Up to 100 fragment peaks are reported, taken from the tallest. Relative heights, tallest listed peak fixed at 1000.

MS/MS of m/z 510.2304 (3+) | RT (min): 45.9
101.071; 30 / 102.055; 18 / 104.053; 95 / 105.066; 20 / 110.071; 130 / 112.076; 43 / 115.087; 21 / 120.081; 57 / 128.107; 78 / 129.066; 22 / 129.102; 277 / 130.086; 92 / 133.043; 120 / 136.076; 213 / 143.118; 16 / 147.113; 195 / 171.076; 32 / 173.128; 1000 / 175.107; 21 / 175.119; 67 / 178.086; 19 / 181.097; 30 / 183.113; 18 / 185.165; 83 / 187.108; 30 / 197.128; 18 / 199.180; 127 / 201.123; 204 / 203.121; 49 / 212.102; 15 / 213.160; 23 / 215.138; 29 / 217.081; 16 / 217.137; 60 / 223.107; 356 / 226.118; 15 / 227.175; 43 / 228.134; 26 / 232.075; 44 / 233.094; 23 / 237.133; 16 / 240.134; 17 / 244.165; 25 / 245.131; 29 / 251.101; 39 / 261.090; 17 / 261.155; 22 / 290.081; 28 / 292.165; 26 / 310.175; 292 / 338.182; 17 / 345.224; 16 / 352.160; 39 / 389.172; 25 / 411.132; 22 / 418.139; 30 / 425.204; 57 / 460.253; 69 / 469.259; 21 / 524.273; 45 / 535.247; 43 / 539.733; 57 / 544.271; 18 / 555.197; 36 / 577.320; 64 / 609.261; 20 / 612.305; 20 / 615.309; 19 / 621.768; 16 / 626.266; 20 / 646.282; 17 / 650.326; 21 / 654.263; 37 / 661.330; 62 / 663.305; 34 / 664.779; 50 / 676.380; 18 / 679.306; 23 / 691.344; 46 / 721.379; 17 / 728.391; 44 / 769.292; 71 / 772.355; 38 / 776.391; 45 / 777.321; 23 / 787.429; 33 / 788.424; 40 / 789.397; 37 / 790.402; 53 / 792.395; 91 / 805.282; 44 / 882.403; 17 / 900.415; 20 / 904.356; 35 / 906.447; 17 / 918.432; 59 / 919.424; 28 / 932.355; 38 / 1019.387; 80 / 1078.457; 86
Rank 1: SISYC[+57.0215]EQHVDYK
How sure: 0.99
Explained intensity: 60%
Bond coverage: 9 of 11
From protein: Hydrocephalus-inducing protein homolog (HYDIN, Q4G0P3)
Taxon: Homo sapiens
Order taken from the database: S1-I2, S3-Y4
Assignments:
mz,ion
101.071,imm(Q)
102.055,imm(E)
110.071,imm(H)
129.102,y1-H2O+
130.086,y1-NH3+
133.043,imm(C(cam))
136.076,imm(Y)
147.113,y1+
173.128,a2+
183.113,b2-H2O+
201.123,b2+
223.107,internal SY-CO
237.133,internal HV
251.101,internal SY
290.081,internal C[+57.0215]E
292.165,y2-H2O+
310.175,y2+
352.160,internal HVD
411.132,internal SYC[+57.0215]
418.139,internal C[+57.0215]EQ
425.204,y3+
524.273,y4+
539.733,y8++
555.197,internal C[+57.0215]EQH
661.330,y5+
664.779,y10++
772.355,y6-NH3+
789.397,y6+
900.415,y7-H2O+
918.432,y7+
1078.457,y8+

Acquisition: organism=Homo sapiens. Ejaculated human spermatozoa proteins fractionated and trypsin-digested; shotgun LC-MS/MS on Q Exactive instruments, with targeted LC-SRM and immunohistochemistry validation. Sample conditions: material: ejaculated spermatozoa. Digestion: trypsin. Fragmentation = HCD.